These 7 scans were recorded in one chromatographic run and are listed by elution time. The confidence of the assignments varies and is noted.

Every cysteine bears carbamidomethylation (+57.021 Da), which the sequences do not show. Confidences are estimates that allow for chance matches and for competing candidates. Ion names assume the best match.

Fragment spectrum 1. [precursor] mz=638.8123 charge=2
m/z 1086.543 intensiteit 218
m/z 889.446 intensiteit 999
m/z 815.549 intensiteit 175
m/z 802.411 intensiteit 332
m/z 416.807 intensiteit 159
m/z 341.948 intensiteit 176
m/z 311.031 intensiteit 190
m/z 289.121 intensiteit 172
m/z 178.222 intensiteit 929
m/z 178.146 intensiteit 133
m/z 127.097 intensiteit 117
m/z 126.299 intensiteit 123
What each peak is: 802.411 [y5] | 889.446 [y6]
Top candidate: SSNVSYK(+114.04)YSK - possible or SSNVSYKYSK(+114.04) - unlikely
Measured neutral mass: 1275.610 Da

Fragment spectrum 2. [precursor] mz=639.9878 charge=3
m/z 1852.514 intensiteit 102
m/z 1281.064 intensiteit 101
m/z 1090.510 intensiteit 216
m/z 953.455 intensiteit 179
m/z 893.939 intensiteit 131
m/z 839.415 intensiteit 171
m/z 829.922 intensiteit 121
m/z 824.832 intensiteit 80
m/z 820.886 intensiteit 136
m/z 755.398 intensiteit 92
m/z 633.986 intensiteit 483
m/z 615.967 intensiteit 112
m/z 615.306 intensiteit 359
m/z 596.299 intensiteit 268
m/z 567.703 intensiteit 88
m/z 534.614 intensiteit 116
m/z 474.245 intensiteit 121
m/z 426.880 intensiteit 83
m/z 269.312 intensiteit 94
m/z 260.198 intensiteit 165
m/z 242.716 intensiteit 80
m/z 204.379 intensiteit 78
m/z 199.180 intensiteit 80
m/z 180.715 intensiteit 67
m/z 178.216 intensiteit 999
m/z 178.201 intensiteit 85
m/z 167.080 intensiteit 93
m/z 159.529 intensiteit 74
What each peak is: 260.198 [y2] | 839.415 [y7] | 953.455 [y8] | 1090.510 [y9] | 829.922 [y13^2] | 820.886 [b13-H2O^2] | 474.245 [a3] | 633.986 [precursor-H2O^3]
Top candidate: QMK(+114.04)NIVHNYSEAEIK - probable
PTMs: a diglycine remnant of ubiquitin on K3
Measured neutral mass: 1916.942 Da

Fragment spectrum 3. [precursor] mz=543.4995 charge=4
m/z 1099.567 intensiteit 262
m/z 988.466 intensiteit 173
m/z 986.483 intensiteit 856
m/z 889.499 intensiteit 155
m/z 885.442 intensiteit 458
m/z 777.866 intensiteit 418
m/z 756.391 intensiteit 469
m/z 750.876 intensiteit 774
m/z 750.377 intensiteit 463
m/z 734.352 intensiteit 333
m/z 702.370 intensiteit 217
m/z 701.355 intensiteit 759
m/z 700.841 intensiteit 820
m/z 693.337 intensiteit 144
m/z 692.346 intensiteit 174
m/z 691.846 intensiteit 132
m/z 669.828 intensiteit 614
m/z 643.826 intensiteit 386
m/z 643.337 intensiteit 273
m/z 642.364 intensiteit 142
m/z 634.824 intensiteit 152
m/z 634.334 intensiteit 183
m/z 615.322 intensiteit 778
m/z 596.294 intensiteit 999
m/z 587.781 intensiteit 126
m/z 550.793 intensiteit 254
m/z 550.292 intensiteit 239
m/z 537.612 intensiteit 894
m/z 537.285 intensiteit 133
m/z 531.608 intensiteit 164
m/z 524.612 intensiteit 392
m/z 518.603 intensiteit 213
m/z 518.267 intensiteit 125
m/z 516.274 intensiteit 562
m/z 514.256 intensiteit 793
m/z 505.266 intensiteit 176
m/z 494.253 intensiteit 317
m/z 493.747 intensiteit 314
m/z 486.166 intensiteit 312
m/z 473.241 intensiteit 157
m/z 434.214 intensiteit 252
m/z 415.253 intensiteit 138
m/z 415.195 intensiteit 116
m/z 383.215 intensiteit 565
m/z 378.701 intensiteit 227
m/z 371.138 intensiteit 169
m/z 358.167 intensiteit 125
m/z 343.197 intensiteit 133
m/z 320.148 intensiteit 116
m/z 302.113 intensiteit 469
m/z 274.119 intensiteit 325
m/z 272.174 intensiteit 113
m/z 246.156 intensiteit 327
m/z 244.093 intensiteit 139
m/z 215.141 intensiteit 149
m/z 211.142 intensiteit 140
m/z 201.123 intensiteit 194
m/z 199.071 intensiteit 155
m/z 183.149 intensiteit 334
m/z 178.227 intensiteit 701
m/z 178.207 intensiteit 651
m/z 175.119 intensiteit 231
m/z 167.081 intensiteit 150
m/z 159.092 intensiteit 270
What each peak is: 415.253 [y7^2] | 516.274 [y9^2] | 596.294 [y10^2] | 669.828 [y11^2] | 734.352 [y12^2] | 777.866 [y13^2] | 201.123 [y2-NH3] | 587.781 [y10-NH3^2] | 371.138 [b3-H2O] | 486.166 [b4-H2O]
Top candidate: EMQDLSEFCSDK(+114.04)PKSGAK - possible or EMQDLSEFCSDKPKSGAK(+114.04) - unlikely or EMQDLSEFCSDKPK(+114.04)SGAK - unlikely
Measured neutral mass: 2169.969 Da

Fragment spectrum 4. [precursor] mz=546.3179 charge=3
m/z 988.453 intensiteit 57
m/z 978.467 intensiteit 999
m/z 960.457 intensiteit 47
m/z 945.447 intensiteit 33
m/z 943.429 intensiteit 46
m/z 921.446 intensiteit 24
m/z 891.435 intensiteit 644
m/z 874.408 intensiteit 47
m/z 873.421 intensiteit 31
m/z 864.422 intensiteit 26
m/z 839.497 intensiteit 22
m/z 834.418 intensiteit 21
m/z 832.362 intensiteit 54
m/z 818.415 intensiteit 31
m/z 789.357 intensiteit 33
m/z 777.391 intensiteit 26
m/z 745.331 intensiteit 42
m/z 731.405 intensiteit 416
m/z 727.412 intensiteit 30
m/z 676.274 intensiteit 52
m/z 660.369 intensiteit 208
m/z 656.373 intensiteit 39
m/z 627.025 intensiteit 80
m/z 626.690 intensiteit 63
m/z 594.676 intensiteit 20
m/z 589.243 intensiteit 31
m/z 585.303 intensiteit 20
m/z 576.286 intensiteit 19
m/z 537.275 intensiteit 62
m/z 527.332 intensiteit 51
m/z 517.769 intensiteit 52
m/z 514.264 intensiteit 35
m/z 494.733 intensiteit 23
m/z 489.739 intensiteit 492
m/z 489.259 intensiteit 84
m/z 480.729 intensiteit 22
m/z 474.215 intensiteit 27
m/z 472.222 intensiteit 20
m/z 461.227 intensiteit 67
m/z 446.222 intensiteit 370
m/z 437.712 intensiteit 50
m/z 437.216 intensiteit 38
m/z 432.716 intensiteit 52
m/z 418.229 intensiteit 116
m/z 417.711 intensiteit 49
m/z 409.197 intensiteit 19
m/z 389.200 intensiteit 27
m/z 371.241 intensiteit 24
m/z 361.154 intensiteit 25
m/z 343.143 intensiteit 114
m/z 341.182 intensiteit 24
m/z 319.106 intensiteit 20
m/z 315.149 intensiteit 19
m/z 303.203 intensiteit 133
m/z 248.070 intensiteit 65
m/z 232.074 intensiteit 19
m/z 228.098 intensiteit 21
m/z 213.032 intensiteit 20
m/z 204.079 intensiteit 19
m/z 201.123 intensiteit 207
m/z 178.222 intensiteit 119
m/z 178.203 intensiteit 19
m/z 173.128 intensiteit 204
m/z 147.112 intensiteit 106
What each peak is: 371.241 [y3] | 527.332 [y5] | 656.373 [y6] | 727.412 [y7] | 839.497 [b7]
Top candidate: LK(+114.04)ILADAAAEGVPVR - probable
PTMs: a diglycine remnant of ubiquitin on K2
Measured neutral mass: 1635.932 Da

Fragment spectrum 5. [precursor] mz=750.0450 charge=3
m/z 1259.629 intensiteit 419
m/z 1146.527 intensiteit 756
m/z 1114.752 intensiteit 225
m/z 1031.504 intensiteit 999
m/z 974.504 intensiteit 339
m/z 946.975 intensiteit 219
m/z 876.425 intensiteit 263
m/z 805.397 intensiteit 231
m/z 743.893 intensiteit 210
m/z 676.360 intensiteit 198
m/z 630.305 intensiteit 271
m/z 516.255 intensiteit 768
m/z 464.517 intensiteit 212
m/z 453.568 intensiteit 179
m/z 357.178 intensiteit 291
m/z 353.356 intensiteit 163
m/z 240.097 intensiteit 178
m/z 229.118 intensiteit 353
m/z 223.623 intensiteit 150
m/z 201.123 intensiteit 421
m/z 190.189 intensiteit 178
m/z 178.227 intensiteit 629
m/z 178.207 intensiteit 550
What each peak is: 676.360 [y5] | 805.397 [y6] | 1031.504 [y8] | 516.255 [y8^2] | 1146.527 [y9] | 1259.629 [y10] | 630.305 [y10^2] | 229.118 [b2] | 357.178 [b3] | 876.425 [b7] | 201.123 [a2]
Top candidate: VEQMFQILLDPEEK(+114.04)GTEK - probable
PTMs: a diglycine remnant of ubiquitin on K14
Measured neutral mass: 2247.113 Da

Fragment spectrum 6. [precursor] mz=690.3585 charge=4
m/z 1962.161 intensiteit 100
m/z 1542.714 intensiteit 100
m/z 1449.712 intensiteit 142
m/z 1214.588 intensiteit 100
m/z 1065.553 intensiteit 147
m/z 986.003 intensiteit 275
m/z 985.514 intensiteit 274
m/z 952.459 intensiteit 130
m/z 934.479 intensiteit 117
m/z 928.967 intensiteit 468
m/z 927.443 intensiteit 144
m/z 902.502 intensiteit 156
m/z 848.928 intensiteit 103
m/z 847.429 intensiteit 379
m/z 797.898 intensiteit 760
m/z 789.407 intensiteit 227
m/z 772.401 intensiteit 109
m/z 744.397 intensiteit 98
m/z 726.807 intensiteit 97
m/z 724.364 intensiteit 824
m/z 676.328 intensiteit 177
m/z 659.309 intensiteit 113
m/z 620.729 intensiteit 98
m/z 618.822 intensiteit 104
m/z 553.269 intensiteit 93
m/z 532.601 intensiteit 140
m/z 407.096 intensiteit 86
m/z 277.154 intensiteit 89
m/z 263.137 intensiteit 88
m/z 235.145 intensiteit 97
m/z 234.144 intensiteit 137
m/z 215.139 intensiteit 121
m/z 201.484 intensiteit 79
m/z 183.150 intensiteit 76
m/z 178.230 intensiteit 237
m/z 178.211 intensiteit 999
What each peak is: 234.144 [y2] | 724.364 [y11^2] | 797.898 [y12^2] | 847.429 [y13^2] | 928.967 [y14^2] | 985.514 [y15^2] | 676.328 [b6] | 789.407 [b7] | 902.502 [b8] | 1065.553 [b9] | 659.309 [b6-NH3] | 772.401 [b7-NH3] | 235.145 [internal-YV-CO] | 263.137 [internal-YV] | 277.154 [internal-YL]
Top candidate: LGDLNYLIYVFPDRPK(+114.04)DEVYSK - probable
PTMs: a diglycine remnant of ubiquitin on K16
Measured neutral mass: 2757.405 Da

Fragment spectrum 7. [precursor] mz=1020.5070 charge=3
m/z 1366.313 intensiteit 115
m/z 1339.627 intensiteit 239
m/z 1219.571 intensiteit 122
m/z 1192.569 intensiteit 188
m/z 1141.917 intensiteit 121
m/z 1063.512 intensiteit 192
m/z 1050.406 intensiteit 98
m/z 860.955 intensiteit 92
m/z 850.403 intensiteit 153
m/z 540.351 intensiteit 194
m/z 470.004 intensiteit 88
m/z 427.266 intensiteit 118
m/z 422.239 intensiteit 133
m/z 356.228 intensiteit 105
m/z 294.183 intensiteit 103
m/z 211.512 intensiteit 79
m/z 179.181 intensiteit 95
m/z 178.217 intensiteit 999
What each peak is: 294.183 [y2] | 422.239 [y3] | 850.403 [y7] | 1063.512 [y9] | 1192.569 [y10] | 1339.627 [y11] | 427.266 [b3] | 540.351 [b4] | 860.955 [b15^2] | 356.228 [internal-LK(+114.04)]
Top candidate: ALK(+114.04)LPSTGEGTQFYLFENVDNAQQFK - probable
PTMs: a diglycine remnant of ubiquitin on K3
Measured neutral mass: 3058.499 Da

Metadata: The sample comes from Homo sapiens. Protease used: trypsin. Mass spectrometer: Orbitrap Fusion Lumos. Fragmentation method: HCD.